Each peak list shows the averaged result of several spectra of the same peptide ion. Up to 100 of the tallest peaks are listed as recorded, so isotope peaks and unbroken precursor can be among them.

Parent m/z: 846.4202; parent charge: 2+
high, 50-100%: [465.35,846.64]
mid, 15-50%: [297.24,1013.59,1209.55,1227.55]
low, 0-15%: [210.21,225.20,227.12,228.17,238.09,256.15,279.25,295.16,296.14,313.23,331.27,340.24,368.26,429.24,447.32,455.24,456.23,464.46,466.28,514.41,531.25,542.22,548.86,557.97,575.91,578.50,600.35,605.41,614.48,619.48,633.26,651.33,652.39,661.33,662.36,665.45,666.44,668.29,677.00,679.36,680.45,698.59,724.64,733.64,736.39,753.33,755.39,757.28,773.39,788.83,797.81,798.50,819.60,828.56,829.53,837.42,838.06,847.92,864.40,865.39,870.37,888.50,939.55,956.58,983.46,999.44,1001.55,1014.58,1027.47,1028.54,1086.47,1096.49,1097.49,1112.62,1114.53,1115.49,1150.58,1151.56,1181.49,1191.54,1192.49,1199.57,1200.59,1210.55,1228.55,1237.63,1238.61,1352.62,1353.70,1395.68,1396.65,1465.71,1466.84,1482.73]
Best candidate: PELDSHGQYSL(+6.02)PASGK
Match probability: 0.99
Matched intensity: 37%
Peak assignments:
  227.12 b(2)
  340.24 b(3)
  455.24 b(4)
  456.23 b(4) M+1
  542.22 b(5)
  575.91 y(11)^2+
  578.50 y(6)
  651.33 a(6)
  661.33 b(6)-H2O
  662.36 b(6)-H2O M+1
  665.45 y(7)
  666.44 y(7) M+1
  679.36 b(6)
  680.45 b(6) M+1
  733.64 y(14)^2+
  736.39 b(7)
  828.56 y(8)
  829.53 y(8) M+1
  837.42 parent-H2O^2+
  864.40 b(8)
  865.39 b(8) M+1
  939.55 y(9)-NH3
  956.58 y(9)
  999.44 a(9)
  1013.59 y(10)
  1014.58 y(10) M+1
  1027.47 b(9)
  1028.54 b(9) M+1
  1086.47 a(10)
  1096.49 b(10)-H2O
  1114.53 b(10)
  1115.49 b(10) M+1
  1150.58 y(11)
  1151.56 y(11) M+1
  1237.63 y(12)
  1238.61 y(12) M+1
  1352.62 y(13)
  1353.70 y(13) M+1
  1465.71 y(14)
  1466.84 y(14) M+1

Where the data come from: The sample was sourced from Escherichia coli. Fragmentation by HCD. The fragment scans are low resolution (about ±0.5 m/z).